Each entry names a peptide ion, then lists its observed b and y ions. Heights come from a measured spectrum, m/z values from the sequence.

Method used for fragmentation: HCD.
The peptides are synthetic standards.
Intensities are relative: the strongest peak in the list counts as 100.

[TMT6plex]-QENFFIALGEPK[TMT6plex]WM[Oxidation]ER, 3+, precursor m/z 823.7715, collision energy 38
(120.0811 100) "F immonium"
(175.1190 48) "y1"
(304.1616 10) "y2"
(358.2288 41) "b1"
(487.2714 31) "b2"
(546.2971 31) "y6²⁺"
(601.3143 48) "b3"
(639.3291 3) "y8²⁺"
(731.3897 7) "y10²⁺"
(748.3827 83) "b4"
(895.4511 76) "b5"
(917.0192 10) "b12²⁺"
(1008.5352 28) "b6"
(1079.5723 31) "b7"
(1091.5869 7) "y6"
(1192.6564 7) "b8"
(1249.6779 7) "b9"
(1277.6510 3) "y8"
(1378.7205 10) "b10"

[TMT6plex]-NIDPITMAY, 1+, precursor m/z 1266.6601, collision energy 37
(253.1183 2) "y2"
(344.2131 47) "b1"
(457.2972 16) "b2"
(572.3242 100) "b3"
(669.3769 13) "b4"
(782.4610 10) "b5"
(883.5087 6) "b6"
(1014.5491 3) "b7"
(1085.5863 1) "b8"

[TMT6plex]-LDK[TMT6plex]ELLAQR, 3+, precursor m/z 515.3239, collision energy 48
(175.1190 100) "y1"
(303.1775 11) "y2"
(343.2543 20) "b1"
(374.2146 17) "y3"
(408.2732 23) "b3²⁺"
(458.2812 47) "b2"
(472.7945 99) "b4²⁺"
(487.2987 23) "y4"
(529.3365 38) "b5²⁺"
(543.8453 9) "y7²⁺"
(585.8785 10) "b6²⁺"
(600.3828 23) "y5"
(621.3971 1) "b7²⁺"
(729.4254 6) "y6"
(944.5817 2) "b4"
(1057.6658 1) "b5"

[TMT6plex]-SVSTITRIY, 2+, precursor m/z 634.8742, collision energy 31
(317.2022 31) "b1"
(416.2707 25) "b2"
(451.2664 6) "y3"
(503.3027 10) "b3"
(552.3140 8) "y4"
(604.3503 49) "b4"
(665.3981 16) "y5"
(717.4344 50) "b5"
(766.4457 14) "y6"
(818.4821 100) "b6"
(853.4778 50) "y7"
(952.5462 43) "y8"

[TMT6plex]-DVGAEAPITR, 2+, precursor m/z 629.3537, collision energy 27
(175.1190 53) "y1"
(276.1666 5) "y2"
(345.1971 66) "b1"
(444.2656 38) "b2"
(486.3035 14) "y4"
(501.2870 9) "b3"
(557.3406 100) "y5"
(572.3242 17) "b4"
(686.3832 7) "y6"
(701.3668 99) "b5"
(757.4203 5) "y7"
(772.4039 52) "b6"
(814.4418 26) "y8"
(869.4566 3) "b7"
(913.5101 28) "y9"
(982.5406 12) "b8"
(1083.5884 10) "b9"

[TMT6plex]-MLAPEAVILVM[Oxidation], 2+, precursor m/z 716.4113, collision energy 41
(166.0532 32) "y1"
(265.1216 17) "y2"
(361.2107 13) "b1"
(378.2057 1) "y3"
(474.2948 24) "b2"
(545.3318 67) "b3"
(771.4272 54) "b5"
(842.4644 100) "b6"
(941.5328 55) "b7"
(1054.6168 8) "b8"

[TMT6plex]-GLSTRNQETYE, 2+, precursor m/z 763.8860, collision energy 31
(287.1917 13) "b1"
(400.2757 17) "b2"
(429.7534 18) "b6²⁺"
(487.3078 16) "b3"
(493.7827 18) "b7²⁺"
(558.3040 100) "b8²⁺"
(588.3555 19) "b4"
(608.8278 28) "b9²⁺"
(690.3595 84) "b10²⁺"
(744.4565 16) "b5"
(939.4166 13) "y7"
(986.5580 12) "b7"
(1115.6007 20) "b8"
(1127.4963 30) "y9"
(1240.5804 15) "y10"

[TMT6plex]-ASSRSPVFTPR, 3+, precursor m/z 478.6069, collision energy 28
(175.1190 18) "y1"
(260.6476 2) "y4²⁺"
(272.1717 11) "y2"
(301.2073 3) "b1"
(316.1899 100) "b4²⁺"
(358.7081 23) "y6²⁺"
(359.7059 64) "b5²⁺"
(373.2194 9) "y3"
(388.2393 4) "b2"
(402.2242 5) "y7²⁺"
(457.7665 13) "b7²⁺"
(475.2714 6) "b3"
(480.2747 5) "y8²⁺"
(520.2878 40) "y4"
(523.7907 2) "y9²⁺"
(531.3007 28) "b8²⁺"
(567.3067 6) "y10²⁺"
(581.8245 62) "b9²⁺"
(619.3562 9) "y5"
(630.3509 7) "b10²⁺"
(716.4090 41) "y6"
(718.4045 2) "b5"
(803.4410 19) "y7"

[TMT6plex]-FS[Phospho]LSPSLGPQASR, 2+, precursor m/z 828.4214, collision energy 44
(175.1190 90) "y1"
(262.1510 25) "y2"
(333.1881 16) "y3"
(377.2386 100) "b1"
(461.2467 9) "y4"
(558.2994 26) "y5"
(615.3209 41) "y6"
(728.4050 16) "y7"
(815.4370 8) "y8"
(912.4897 51) "y9"
(999.5218 24) "y10"
(1112.6058 19) "y11"

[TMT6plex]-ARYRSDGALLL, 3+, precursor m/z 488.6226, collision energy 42
(132.1019 32) "y1"
(229.1579 3) "b2²⁺"
(245.1860 13) "y2"
(301.2073 2) "b1"
(388.7401 10) "b4²⁺"
(432.2561 6) "b5²⁺"
(457.3084 3) "b2"
(489.7696 73) "b6²⁺"
(504.2797 11) "y9²⁺"
(518.2803 100) "b7²⁺"
(553.7988 94) "b8²⁺"
(610.3409 22) "b9²⁺"
(620.3718 2) "b3"
(1035.5533 5) "b7"
(1106.5905 3) "b8"

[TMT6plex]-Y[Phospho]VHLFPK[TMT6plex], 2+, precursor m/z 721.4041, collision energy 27
(376.2757 14) "y1"
(435.7736 1) "y5²⁺"
(473.3285 100) "y2"
(572.2683 18) "b2"
(620.3969 41) "y3"
(709.3272 21) "b3"
(733.4810 15) "y4"
(822.4113 30) "b4"
(870.5399 14) "y5"
(969.4797 44) "b5"
(1066.5325 2) "b6"